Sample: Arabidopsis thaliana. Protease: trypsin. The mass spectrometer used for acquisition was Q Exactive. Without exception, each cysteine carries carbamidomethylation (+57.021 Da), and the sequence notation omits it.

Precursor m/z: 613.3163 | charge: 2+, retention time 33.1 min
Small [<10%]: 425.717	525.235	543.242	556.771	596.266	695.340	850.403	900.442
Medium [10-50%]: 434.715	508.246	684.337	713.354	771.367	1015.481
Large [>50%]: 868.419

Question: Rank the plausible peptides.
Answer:
  LPFPSGSVDAVH [0.99]

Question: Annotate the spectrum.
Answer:
y7	684.337
y8	771.367
y9	868.419
y9(2+)	434.715
y10	1015.481
y10(2+)	508.246
y11(2+)	556.771
b9	900.442
y9-H2O	850.403
PSGSVD internal	543.242

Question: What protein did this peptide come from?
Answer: Uncharacterized methyltransferase At2g41040, chloroplastic (At2g41040, Q0WPT7), residues 250 to 261.

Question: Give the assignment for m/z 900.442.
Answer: The peak at m/z 900.442 belongs to b9, i.e. the first 9 residues (LPFPSGSVD), charge 1+.

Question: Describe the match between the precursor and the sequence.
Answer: The calculated m/z comes out at 613.3142, for an error of +3.4 ppm.